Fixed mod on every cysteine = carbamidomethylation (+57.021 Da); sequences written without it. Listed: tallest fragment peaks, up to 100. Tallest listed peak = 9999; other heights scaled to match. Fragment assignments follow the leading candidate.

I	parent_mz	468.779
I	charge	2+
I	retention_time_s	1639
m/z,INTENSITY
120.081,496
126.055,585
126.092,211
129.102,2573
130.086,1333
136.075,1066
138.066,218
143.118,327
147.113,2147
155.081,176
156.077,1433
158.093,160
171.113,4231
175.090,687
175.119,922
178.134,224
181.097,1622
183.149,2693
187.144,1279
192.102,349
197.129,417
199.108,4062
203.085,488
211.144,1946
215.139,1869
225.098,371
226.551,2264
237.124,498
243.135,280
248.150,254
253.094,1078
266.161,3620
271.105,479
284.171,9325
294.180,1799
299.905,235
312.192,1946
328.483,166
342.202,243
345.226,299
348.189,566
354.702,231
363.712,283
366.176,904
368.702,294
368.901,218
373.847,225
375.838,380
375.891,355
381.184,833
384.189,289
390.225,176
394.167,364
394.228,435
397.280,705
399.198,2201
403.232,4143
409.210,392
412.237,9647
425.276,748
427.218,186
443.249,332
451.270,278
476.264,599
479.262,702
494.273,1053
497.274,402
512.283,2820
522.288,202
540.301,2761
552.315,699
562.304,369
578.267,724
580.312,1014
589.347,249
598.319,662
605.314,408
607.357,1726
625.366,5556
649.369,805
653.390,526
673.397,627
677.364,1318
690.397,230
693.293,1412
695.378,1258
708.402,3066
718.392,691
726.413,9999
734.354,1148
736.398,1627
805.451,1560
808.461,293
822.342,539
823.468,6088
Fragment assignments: y(6) (726.413), y(7)^2+ (412.237), y(2) (284.171), y(7) (823.468), y(5) (625.366), internal PT-28 (171.113), y(7)-18^2+ (403.232), internal PT (199.108), y(2)-18 (266.161), y(6)-18 (708.402), y(4) (512.283), internal PTLID (540.301), a(2) (183.149), y(1)-18 (129.102), y(3) (399.198), y(1) (147.113), b(2) (211.144), b(3) (312.192), internal TL (215.139), b(3)-18 (294.180), y(5)-18 (607.357), internal PT-18 (181.097), y(7)-18 (805.451), y(1)-17 (130.086), internal PTLIDH (677.364), internal TL-28 (187.144), internal DH (253.094), y(4)-18 (494.273), internal IDH (366.176), y(3)-18 (381.184), b(4) (425.276), a(4) (397.280), internal LIDH (479.262), b(6) (653.390), internal TL-18 (197.129), internal DH-28 (225.098), internal TLID (443.249), y(6)^2+ (363.712), internal LID (342.202), y(6)-18^2+ (354.702)
Assignment: IPTLIDHK
Assignment confidence: 99%
Other possibilities: none
Modified residues: none
Formula: C43H73N11O12
Calculated monoisotopic mass: 935.5440 Da
Bond coverage: 7 of 7
From protein: glutathione transferase (DAEQUDRAFT_767767, A0A165N8Z9)
Residues: 58-65
Precursor neutral mass: 935.543 Da

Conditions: Sample source (organism): Fomitopsis pinicola. Peptides were generated by digestion with trypsin. Instrument used: Orbitrap Exploris 480.